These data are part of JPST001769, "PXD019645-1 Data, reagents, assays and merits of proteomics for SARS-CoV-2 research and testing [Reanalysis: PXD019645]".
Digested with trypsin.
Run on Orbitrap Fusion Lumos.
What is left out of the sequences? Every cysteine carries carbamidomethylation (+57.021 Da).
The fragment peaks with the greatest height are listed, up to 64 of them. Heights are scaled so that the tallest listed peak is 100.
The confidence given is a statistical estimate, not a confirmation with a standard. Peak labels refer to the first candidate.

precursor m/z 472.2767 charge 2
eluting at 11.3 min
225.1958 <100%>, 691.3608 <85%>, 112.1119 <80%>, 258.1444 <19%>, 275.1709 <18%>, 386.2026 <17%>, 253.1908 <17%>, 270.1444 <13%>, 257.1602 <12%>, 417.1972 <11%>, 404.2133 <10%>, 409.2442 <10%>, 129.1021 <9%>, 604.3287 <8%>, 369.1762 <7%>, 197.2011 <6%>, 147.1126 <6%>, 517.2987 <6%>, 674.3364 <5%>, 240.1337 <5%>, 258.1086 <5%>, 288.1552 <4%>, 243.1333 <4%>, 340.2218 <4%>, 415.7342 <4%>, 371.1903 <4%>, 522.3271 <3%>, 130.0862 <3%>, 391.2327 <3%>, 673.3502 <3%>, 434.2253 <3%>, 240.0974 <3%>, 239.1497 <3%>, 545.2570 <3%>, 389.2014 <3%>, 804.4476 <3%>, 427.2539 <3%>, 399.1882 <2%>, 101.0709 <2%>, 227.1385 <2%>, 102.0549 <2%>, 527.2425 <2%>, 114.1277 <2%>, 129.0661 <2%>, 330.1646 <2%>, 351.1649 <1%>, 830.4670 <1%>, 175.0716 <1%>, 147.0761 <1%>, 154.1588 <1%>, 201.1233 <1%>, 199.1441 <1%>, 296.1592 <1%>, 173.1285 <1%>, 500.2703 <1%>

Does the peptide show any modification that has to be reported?
No, there is none to report.

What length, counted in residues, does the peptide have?
It has 9 residues.

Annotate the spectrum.
147.1126 [y1] | 275.1709 [y3] | 404.2133 [y4] | 517.2987 [y5] | 830.4670 [y8] | 415.7342 [y8^2] | 243.1333 [b2] | 427.2539 [b4] | 129.1021 [y1-H2O] | 130.0862 [y1-NH3] | 257.1602 [y3-H2O] | 258.1444 [y3-NH3] | 386.2026 [y4-H2O] | 500.2703 [y5-NH3] | 296.1592 [b3-H2O] | 409.2442 [b4-H2O] | 522.3271 [b5-H2O] | 240.0974 [internal EAG-H2O] | 258.1086 [internal EAG] | 371.1903 [internal LEAG] | 102.0549 [imm E]

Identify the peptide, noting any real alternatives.
LEALLEAGK 99%